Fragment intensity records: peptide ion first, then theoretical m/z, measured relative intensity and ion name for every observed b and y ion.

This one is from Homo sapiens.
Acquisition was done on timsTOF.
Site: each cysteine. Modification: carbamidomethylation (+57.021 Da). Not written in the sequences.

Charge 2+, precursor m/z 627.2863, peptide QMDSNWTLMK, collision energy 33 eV
  278.153[39%] "y2"
  375.133[30%] "b3"
  391.237[55%] "y3"
  492.285[100%] "y4"
  576.208[11%] "b5"
  678.364[20%] "y5"
  762.288[36%] "b6"
  792.407[76%] "y6"
  879.439[42%] "y7"
  994.466[76%] "y8"
  1125.507[33%] "y9"

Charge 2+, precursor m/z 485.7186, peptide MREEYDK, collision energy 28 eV
  262.140[16%] "y2"
  288.149[39%] "b2"
  417.191[31%] "b3"
  425.203[29%] "y3"
  546.234[88%] "b4"
  683.288[18%] "y5"
  709.297[55%] "b5"
  824.324[100%] "b6"
  839.389[17%] "y6"

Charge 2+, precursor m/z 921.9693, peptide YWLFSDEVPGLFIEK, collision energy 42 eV
  276.155[45%] "y2"
  350.150[57%] "b2"
  389.239[44%] "y3"
  463.234[86%] "b3"
  536.308[55%] "y4"
  610.302[48%] "b4"
  649.392[24%] "y5"
  706.413[37%] "y6"
  803.466[72%] "y7"
  812.361[47%] "b6"
  902.535[33%] "y8"
  941.404[100%] "b7"
  1031.577[36%] "y9"
  1040.472[48%] "b8"
  1146.604[39%] "y10"
  1233.636[72%] "y11"
  1307.631[36%] "b11"
  1380.705[17%] "y12"
  1454.699[19%] "b12"
  1493.789[49%] "y13"

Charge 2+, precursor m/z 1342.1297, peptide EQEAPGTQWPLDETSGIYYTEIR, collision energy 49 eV
  288.203[100%] "y2"
  518.293[71%] "y4"
  713.310[66%] "b7"
  841.369[34%] "b8"
  844.420[66%] "y6"
  957.504[19%] "y7"